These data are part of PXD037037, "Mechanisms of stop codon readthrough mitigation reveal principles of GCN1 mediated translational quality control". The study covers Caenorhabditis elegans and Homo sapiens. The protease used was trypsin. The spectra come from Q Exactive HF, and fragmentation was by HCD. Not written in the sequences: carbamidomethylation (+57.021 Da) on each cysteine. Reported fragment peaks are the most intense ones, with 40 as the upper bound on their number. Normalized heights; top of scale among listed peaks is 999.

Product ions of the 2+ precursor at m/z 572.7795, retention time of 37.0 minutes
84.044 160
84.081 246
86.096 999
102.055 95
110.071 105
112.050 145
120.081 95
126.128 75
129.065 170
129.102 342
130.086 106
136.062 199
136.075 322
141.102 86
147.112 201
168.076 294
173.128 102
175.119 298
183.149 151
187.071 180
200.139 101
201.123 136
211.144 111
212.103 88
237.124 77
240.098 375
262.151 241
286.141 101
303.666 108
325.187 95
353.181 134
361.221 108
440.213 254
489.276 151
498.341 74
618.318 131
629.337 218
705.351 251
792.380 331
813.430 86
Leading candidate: [-17.0265]-QQLSSEQVSR
Confidence: 0.99
Mods: cyclisation to pyroglutamate on the N-terminus | Molecular formula: C46H77N15O19 | Theoretical neutral mass: 1143.5520 Da | Precursor mass error: -6.6 ppm | Intensity explained: 52% | Bond coverage: 8 of 9 | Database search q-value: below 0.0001 | Protein match: RNA-binding protein 28 (RBM28, Q9NW13) | Position in protein: 709-718 | Measured neutral mass: 1143.544 Da
Matched peaks:
84.044	a1
86.096	immonium L/I
102.055	immonium E
173.128	internal-LS-CO
175.119	y1
201.123	internal-LS
212.103	a2
240.098	b2
262.151	y2
325.187	a3
353.181	b3
361.221	y3
440.213	b4
489.276	y4
618.318	y5
705.351	y6
792.380	y7